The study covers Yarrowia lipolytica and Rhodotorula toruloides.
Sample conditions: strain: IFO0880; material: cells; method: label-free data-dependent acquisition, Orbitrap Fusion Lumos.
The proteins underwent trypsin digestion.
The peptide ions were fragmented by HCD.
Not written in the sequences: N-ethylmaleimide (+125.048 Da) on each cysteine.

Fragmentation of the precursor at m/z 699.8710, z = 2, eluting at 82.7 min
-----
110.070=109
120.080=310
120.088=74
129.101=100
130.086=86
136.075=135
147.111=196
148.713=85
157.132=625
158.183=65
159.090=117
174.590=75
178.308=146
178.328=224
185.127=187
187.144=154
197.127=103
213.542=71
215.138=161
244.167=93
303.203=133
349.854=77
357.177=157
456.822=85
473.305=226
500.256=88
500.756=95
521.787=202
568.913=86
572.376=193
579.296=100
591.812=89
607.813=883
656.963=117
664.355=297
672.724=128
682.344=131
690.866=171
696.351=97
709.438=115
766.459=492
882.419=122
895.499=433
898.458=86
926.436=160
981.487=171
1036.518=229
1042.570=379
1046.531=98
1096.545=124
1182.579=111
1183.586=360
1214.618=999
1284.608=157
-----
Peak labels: y1+ +K = 147.111, y3+ +GV = 303.203, y5+ +GL = 473.305, y6+ +V = 572.376, y7+ +H = 709.438, y8+ +G = 766.459, y9+ +E = 895.499, y10+ +F = 1042.570, y10++ = 521.787, y11++ +D = 579.296, y12+ +G = 1214.618, y12++ = 607.813, y13++ +I = 664.355, b2+ +AI = 185.127, b4+ +GD = 357.177, b9+ = 926.436, b11+ +GL = 1096.545, y1-H2O+ = 129.101, y1-NH3+ = 130.086, a2+ = 157.132, precursor-H2O++ = 690.866, imm H = 110.070, imm F = 120.080
Candidates:
  AIGDFEGHVGLGVK [high]
PTMs: none | Molecular formula: C63H99N17O19 | Error: -2.0 ppm | Explained intensity: 64% | Bonds covered: 11 of 13 | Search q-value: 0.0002 | Source protein: Small ribosomal subunit protein uS5 (FGENESH: predicted gene_3.548, A0A061AXW8) | Residues: 106-119 | Protein's organism: Rhodotorula toruloides | Neutral mass: 1397.727 Da | Termini: one end was not made by the enzyme | Order taken from the database: G10-L11, G12-V13